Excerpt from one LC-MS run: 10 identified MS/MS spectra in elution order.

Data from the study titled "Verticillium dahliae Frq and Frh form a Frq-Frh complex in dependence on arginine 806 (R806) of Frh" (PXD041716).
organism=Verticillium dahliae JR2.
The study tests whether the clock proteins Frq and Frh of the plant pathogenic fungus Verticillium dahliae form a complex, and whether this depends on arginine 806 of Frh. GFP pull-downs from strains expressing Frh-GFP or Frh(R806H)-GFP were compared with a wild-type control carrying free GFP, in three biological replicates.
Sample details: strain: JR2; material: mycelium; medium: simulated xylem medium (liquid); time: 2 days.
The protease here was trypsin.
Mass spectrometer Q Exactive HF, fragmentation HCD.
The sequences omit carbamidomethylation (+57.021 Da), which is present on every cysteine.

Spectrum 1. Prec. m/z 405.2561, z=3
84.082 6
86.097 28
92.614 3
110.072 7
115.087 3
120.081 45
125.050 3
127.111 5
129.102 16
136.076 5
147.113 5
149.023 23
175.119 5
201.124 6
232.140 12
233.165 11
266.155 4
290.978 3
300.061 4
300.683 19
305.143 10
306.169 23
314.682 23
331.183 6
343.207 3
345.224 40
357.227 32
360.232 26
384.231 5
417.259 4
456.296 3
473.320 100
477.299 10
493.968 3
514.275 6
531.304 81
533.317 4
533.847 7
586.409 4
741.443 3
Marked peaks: 147.113 y1, 360.232 y3, 473.320 y4, 586.409 y5, 477.299 y8 2+, 533.847 y9 2+, 417.259 b3, 531.304 b4, 266.155 b4 2+, 314.682 b5 2+, 741.443 b6, 129.102 y1-H2O, 343.207 y3-NH3, 456.296 y4-NH3, 514.275 b4-NH3, 306.169 b5-NH3 2+, 233.165 a2, 84.082 immonium K-NH3, 86.097 immonium L/I, 120.081 immonium F
Best hit: FIRNPLLGRK (secure, 99%)
Precursor mass error: +0.8 ppm
Matched intensity: 67%
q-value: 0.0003
Protein: 40S ribosomal protein S24 (BJF96_g5231, A0A2J8E0P6)
Taxon: Verticillium dahliae
Residues whose order the peaks leave open: G8-R9

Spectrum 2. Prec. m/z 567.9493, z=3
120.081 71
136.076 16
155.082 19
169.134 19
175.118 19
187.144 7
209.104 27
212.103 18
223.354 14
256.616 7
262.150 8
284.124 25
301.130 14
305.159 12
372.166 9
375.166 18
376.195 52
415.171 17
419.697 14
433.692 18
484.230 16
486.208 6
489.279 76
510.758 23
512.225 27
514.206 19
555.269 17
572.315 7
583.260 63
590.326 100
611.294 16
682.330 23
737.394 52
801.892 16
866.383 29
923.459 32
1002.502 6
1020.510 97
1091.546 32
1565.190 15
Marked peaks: 175.118 y1, 262.150 y2, 376.195 y3, 489.279 y4, 590.326 y5, 737.394 y6, 923.459 y8, 1020.510 y9, 510.758 y9 2+, 1091.546 y10, 801.892 y14 2+, 611.294 b5, 682.330 b6, 572.315 y5-H2O, 1002.502 y9-H2O, 169.134 a2, 155.082 internal-PG, 209.104 internal-HA, 212.103 internal-PN, 284.124 internal-PGE, 301.130 internal-YH, 372.166 internal-YHA, 375.166 internal-PNY, 415.171 internal-NYH, 486.208 internal-NYHA, 512.225 internal-PNYH, 583.260 internal-PNYHA, 120.081 immonium F, 136.076 immonium Y
Best hit: VPNYHAPGEFTLNSR (secure, 99%)
Precursor mass error: -0.6 ppm
Matched intensity: 84%
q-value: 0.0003
Protein: Glucose-methanol-choline oxidoreductase N-terminal domain-containing protein (BJF96_g7303, A0AA44WEF4)
Taxon: Verticillium dahliae
Residues whose order the peaks leave open: P2-H5, G8-E9

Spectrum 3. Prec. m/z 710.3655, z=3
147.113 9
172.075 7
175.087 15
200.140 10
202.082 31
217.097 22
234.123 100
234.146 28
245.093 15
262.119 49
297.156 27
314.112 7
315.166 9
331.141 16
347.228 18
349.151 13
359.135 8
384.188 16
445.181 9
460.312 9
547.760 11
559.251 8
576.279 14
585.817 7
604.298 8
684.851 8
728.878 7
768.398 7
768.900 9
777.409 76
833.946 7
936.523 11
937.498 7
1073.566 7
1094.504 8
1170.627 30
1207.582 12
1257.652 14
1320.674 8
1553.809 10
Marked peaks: 147.113 y1, 234.146 y2, 347.228 y3, 460.312 y4, 936.523 y8, 1073.566 y9, 1170.627 y10, 585.817 y10 2+, 1257.652 y11, 728.878 y13 2+, 1553.809 y14, 777.409 y14 2+, 833.946 y15 2+, 262.119 b2, 349.151 b3, 576.279 b5, 684.851 y12-NH3 2+, 768.398 y14-H2O 2+, 768.900 y14-NH3 2+, 245.093 b2-NH3, 331.141 b3-H2O, 445.181 b4-H2O, 559.251 b5-NH3, 234.123 a2, 202.082 internal-SN, 297.156 internal-PAQ, 315.166 internal-SNL, 384.188 internal-PAQS
Best hit: NFSNLPAQSPHNQAYLLSK (secure, 99%)
Precursor mass error: +2.1 ppm
Matched intensity: 82%
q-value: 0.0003
Protein: mitochondrial processing peptidase (BJF96_g809, A0A2J8CFV5)
Taxon: Verticillium dahliae
Residues whose order the peaks leave open: N1-F2, A7-Q8, N12-Y15

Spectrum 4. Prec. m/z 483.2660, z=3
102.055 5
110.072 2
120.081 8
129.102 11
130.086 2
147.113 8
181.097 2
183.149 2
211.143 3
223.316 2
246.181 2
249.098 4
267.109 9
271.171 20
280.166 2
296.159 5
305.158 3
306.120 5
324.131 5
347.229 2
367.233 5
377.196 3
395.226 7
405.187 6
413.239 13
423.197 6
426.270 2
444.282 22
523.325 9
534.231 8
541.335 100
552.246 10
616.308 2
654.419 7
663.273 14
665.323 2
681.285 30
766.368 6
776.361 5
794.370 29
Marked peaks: 147.113 y1, 246.181 y2, 347.229 y3, 444.282 y4, 541.335 y5, 271.171 y5 2+, 654.419 y6, 267.109 b2, 324.131 b3, 423.197 b4, 552.246 b5, 681.285 b6, 794.370 b7, 129.102 y1-H2O, 130.086 y1-NH3, 426.270 y4-H2O, 523.325 y5-H2O, 249.098 b2-H2O, 306.120 b3-H2O, 405.187 b4-H2O, 534.231 b5-H2O, 663.273 b6-H2O, 776.361 b7-H2O, 102.055 a1, 766.368 a7, 183.149 internal-LP-CO, 211.143 internal-LP, 296.159 internal-PPT, 395.226 internal-PPTV, 110.072 immonium H
Best hit: EHGVEELLPPTVK (secure, 99%)
Precursor mass error: +3.0 ppm
Matched intensity: 89%
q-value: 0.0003
Protein: Large ribosomal subunit protein mL59 domain-containing protein (BJF96_g4734, A0A2J8F0F5)
Taxon: Verticillium dahliae
Residues whose order the peaks leave open: E1-H2

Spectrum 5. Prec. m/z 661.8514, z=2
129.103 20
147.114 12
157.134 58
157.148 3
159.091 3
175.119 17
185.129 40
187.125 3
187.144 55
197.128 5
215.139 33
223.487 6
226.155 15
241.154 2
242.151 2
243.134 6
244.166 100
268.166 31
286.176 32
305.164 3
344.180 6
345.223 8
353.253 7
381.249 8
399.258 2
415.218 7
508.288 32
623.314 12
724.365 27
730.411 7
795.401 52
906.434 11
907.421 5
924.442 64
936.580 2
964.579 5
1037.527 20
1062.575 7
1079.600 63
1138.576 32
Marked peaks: 175.119 y1, 345.223 y3, 508.288 y4, 623.314 y5, 724.365 y6, 795.401 y7, 924.442 y8, 1037.527 y9, 1138.576 y10, 185.129 b2, 286.176 b3, 399.258 b4, 906.434 y8-H2O, 907.421 y8-NH3, 268.166 b3-H2O, 381.249 b4-H2O, 157.134 a2, 187.144 internal-IT-CO, 197.128 internal-IT-H2O, 215.139 internal-IT, 243.134 internal-LE, 344.180 internal-TLE, 415.218 internal-TLEA
Best hit: AITLEATDYAVR (secure, 99%)
Precursor mass error: +0.4 ppm
Matched intensity: 68%
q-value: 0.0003
Protein: Branched-chain-amino-acid aminotransferase (BJF96_g2961, A0A2J8DJJ2)
Taxon: Verticillium dahliae
Residues whose order the peaks leave open: A1-I2, A10-V11

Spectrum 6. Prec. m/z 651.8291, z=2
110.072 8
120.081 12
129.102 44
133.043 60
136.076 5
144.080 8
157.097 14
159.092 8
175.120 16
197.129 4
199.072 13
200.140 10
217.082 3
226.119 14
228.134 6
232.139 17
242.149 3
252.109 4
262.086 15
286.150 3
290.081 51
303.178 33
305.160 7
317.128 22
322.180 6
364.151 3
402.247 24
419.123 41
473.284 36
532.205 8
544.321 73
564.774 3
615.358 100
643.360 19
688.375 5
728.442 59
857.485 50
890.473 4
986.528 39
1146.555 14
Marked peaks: 175.120 y1, 232.139 y2, 303.178 y3, 402.247 y4, 473.284 y5, 544.321 y6, 615.358 y7, 728.442 y8, 857.485 y9, 986.528 y10, 1146.555 y11, 157.097 b2, 317.128 b3, 286.150 y3-NH3, 564.774 y11-H2O 2+, 129.102 a2, 228.134 internal-VAG, 242.149 internal-AAV, 262.086 internal-CE-CO, 290.081 internal-CE, 419.123 internal-CEE, 532.205 internal-CEEL, 133.043 immonium C(cam)
Best hit: GVCEELAAAVAGR (secure, 99%)
Precursor mass error: +3.0 ppm
Matched intensity: 85%
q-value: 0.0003
Residues whose order the peaks leave open: G1-V2

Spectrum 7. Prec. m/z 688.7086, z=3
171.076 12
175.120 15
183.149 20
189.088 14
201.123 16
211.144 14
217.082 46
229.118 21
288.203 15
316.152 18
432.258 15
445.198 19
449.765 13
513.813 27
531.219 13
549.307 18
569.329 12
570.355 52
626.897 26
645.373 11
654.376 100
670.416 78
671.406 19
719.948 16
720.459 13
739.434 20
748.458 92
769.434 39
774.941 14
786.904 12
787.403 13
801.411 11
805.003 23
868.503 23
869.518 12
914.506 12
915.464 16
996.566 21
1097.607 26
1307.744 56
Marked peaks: 175.120 y1, 288.203 y2, 432.258 y4, 769.434 y7, 868.503 y8, 996.566 y9, 1097.607 y10, 549.307 y10 2+, 1307.744 y12, 654.376 y12 2+, 739.434 y14 2+, 774.941 y15 2+, 217.082 b2, 316.152 b3, 445.198 b4, 645.373 y12-H2O 2+, 189.088 a2, 183.149 internal-LP-CO, 201.123 internal-VT, 211.144 internal-LP, 229.118 internal-VE
Best hit: TDVEAAGLPLTQVVTHGSLR (secure, 99%)
Precursor mass error: +1.4 ppm
Matched intensity: 53%
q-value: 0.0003
Protein: Vacuolar protein sorting-associated protein 29 (BJF96_g6234, A0A366NGX4)
Taxon: Verticillium dahliae
Residues whose order the peaks leave open: T1-D2, G7-L8, P9-L10, V14-H16, G17-S18

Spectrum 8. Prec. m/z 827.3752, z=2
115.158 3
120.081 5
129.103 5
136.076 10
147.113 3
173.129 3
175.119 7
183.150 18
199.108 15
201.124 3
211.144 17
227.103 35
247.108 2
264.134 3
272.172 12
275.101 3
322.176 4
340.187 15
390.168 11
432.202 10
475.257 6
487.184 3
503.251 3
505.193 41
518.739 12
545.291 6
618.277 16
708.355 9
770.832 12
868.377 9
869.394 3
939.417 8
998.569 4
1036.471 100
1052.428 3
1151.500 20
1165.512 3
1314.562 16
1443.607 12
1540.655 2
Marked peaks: 175.119 y1, 272.172 y2, 432.202 y3, 545.291 y4, 708.355 y5, 868.377 y6, 939.417 y7, 1036.471 y8, 518.739 y8 2+, 1151.500 y9, 1314.562 y10, 1443.607 y11, 1540.655 y12, 770.832 y12 2+, 211.144 b2, 340.187 b3, 503.251 b4, 618.277 b5, 322.176 b3-H2O, 183.150 a2, 475.257 a4, 199.108 internal-PE-CO, 227.103 internal-PE, 390.168 internal-PEY, 505.193 internal-PEYD, 136.076 immonium Y
Best hit: LPEYDPACYLCPR (secure, 99%)
Precursor mass error: +1.9 ppm
Matched intensity: 90%
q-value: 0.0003
Residues whose order the peaks leave open: none

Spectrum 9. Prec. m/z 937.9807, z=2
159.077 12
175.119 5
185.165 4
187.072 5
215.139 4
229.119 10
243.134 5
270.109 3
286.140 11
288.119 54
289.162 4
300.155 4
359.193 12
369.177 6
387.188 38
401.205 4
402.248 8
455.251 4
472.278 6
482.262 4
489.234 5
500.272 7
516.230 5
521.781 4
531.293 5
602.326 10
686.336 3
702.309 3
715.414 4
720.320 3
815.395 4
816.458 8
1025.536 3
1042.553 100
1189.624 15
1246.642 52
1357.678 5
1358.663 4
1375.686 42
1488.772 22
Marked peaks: 175.119 y1, 289.162 y2, 402.248 y3, 531.293 y4, 602.326 y5, 715.414 y6, 816.458 y7, 1042.553 y9, 521.781 y9 2+, 1189.624 y10, 1246.642 y11, 1375.686 y12, 1488.772 y13, 159.077 b2, 288.119 b3, 387.188 b4, 500.272 b5, 686.336 b7, 1025.536 y9-NH3, 1357.678 y12-H2O, 1358.663 y12-NH3, 270.109 b3-H2O, 369.177 b4-H2O, 482.262 b5-H2O, 815.395 b8-H2O, 359.193 a4, 472.278 a5, 187.072 internal-GE, 215.139 internal-TL, 229.119 internal-EV, 243.134 internal-IE, 286.140 internal-GEV, 300.155 internal-IEG
Best hit: TGEVIEGFPETLAEINR (secure, 99%)
Precursor mass error: +2.5 ppm
Matched intensity: 94%
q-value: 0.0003
Protein: Uncharacterized protein (BJF96_g1750, A0AA44WNY9)
Taxon: Verticillium dahliae
Residues whose order the peaks leave open: T1-G2, P9-E10

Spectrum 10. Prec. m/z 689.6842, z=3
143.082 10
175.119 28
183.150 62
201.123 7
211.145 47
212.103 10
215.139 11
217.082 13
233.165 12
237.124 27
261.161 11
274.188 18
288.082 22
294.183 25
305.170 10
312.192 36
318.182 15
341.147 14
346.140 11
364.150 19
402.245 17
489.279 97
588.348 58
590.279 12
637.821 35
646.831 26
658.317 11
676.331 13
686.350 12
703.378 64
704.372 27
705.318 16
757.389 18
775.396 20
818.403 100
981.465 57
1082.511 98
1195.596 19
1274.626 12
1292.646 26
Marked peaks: 175.119 y1, 274.188 y2, 402.245 y3, 489.279 y4, 588.348 y5, 703.378 y6, 818.403 y7, 981.465 y8, 1082.511 y9, 1195.596 y10, 1292.646 y11, 646.831 y11 2+, 143.082 b2, 676.331 b7, 775.396 b8, 686.350 y6-NH3, 637.821 y11-H2O 2+, 212.103 b3-H2O, 341.147 b4-H2O, 658.317 b7-H2O, 757.389 b8-H2O, 183.150 internal-PL-CO, 211.145 internal-PL, 215.139 internal-LT, 217.082 internal-SE, 233.165 internal-FL-CO, 261.161 internal-FL, 294.183 internal-PLT-H2O, 312.192 internal-PLT, 318.182 internal-FLG, 346.140 internal-SEF-H2O, 364.150 internal-SEF, 590.279 internal-PLTYD
Best hit: AASEFLGVPLTYDDVSQVR (secure, 99%)
Precursor mass error: -0.6 ppm
Matched intensity: 90%
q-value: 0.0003
Residues whose order the peaks leave open: S3-G7